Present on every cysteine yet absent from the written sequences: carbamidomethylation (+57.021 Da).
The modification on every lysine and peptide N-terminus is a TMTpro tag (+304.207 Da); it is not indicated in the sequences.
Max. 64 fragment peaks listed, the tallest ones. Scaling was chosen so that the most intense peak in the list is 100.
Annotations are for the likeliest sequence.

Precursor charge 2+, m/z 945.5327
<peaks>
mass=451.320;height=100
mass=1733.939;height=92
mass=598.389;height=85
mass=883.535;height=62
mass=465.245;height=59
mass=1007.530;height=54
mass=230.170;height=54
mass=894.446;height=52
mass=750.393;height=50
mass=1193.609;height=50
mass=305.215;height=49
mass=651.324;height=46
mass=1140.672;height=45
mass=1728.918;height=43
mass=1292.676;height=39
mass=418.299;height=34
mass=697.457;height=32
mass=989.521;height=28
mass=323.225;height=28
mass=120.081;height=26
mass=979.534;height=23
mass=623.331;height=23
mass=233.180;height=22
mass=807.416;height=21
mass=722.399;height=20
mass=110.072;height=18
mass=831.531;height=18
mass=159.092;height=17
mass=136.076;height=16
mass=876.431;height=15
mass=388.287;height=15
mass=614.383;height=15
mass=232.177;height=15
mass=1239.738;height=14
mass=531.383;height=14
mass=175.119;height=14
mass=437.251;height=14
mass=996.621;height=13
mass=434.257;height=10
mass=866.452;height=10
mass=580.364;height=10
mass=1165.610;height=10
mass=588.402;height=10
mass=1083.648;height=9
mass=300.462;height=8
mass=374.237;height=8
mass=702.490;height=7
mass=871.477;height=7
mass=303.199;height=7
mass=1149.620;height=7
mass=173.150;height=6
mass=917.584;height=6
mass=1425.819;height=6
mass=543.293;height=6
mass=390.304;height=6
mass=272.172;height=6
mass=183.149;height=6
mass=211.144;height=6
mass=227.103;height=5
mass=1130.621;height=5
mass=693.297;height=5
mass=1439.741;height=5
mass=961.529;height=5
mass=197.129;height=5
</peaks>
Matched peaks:
F immonium	120.081
W immonium	159.092
whole tag	305.215
a(1)	437.251
y(1)	451.320
b(1)	465.245
y(2)	598.389
a(2)	623.331
b(2)	651.324
y(3)	697.457
a(3)	722.399
b(3)	750.393
b(4)	807.416
a(5)	866.452
b(5)-18	876.431
y(4)	883.535
b(5)	894.446
a(6)	979.534
b(6)-18	989.521
y(5)	996.621
b(6)	1007.530
y(6)	1083.648
y(7)	1140.672
a(7)	1165.610
b(7)	1193.609
y(8)	1239.738
b(8)	1292.676
y(9)	1425.819
b(9)	1439.741
Sequence: CWVGSIWVFK - almost certain
Calculated mass: 1889.0519 Da | Share of listed intensity explained: 64% | Bond coverage: 9 of 9 | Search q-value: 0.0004 | From protein: Methylosome protein WDR77 (WDR77, A0A9F2Q3V1) | Position in protein: 56-65 | Measured neutral mass: 1889.051 Da

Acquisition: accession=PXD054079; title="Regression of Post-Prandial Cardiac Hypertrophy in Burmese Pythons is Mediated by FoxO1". The biological source of the sample is Python bivittatus. Sample details: material: heart ventricle tissue; mixed: pooled feeding timepoints (TMT multiplex). The peptides result from digestion with trypsin. Data acquired on Q Exactive HF-X. These are deconvoluted peaks, so an ion of higher charge, the precursor included, can appear at its 1+ m/z.